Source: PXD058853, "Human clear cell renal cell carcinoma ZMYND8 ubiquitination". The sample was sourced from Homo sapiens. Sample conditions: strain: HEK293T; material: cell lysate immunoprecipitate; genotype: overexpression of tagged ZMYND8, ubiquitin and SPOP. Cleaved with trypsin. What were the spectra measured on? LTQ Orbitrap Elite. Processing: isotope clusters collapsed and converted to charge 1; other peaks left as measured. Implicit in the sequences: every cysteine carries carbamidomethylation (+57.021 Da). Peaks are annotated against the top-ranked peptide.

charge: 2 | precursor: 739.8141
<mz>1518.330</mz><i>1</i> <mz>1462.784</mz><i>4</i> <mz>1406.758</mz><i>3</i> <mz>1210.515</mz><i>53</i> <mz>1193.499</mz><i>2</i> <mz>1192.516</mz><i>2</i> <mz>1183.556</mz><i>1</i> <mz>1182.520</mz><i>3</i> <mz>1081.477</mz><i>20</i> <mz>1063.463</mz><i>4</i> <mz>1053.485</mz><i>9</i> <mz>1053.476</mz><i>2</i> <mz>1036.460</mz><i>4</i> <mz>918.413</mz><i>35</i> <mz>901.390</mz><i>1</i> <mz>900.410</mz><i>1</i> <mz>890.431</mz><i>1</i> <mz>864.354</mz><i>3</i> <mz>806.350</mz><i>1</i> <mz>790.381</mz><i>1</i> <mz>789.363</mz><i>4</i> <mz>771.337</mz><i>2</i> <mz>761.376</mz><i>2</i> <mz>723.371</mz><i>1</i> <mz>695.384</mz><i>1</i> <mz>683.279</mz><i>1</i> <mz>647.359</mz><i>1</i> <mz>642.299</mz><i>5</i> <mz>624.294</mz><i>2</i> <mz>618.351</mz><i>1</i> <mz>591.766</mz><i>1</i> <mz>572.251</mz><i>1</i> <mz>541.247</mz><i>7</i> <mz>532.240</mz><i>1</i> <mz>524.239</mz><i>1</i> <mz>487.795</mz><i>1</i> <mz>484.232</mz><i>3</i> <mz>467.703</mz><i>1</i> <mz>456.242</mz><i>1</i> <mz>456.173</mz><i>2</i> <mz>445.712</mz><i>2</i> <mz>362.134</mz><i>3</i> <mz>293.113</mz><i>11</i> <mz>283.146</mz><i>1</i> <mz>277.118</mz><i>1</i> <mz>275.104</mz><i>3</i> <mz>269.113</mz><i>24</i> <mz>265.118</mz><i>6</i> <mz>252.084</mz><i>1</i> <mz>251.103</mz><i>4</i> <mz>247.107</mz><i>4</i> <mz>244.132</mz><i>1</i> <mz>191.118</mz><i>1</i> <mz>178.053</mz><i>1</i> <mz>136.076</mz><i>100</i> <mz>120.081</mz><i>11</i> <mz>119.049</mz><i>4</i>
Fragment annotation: 136.076 -> Y immonium | 1210.515 -> b10+ | 918.413 -> b8+ | 269.113 -> y2+ | 1081.477 -> b9+ | 293.113 -> internal EY | 120.081 -> F immonium | 541.247 -> b5+ | 265.118 -> internal EY-CO | 642.299 -> b6+ | 789.363 -> b7+ | 1063.463 -> b9-H2O+ | 251.103 -> y2-H2O+ | 484.232 -> b4+ | 275.104 -> internal EY-H2O | 1182.520 -> a10+ | 1053.476 -> a9+ | 1192.516 -> b10-H2O+ | 1193.499 -> b10-NH3+ | 456.173 -> internal YEY | 624.294 -> b6-H2O+ | 761.376 -> a7+ | 532.240 -> b9-H2O++ | 191.118 -> a2+ | 277.118 -> internal FE | 901.390 -> b8-NH3+ | 900.410 -> b8-H2O+
Shortlist:
* FAQHGTFEYEYS, 0.99
Share of listed intensity explained: 83%
Taxon: Homo sapiens
Precursor neutral mass: 1477.614 Da
Cleavage: one end was not made by the enzyme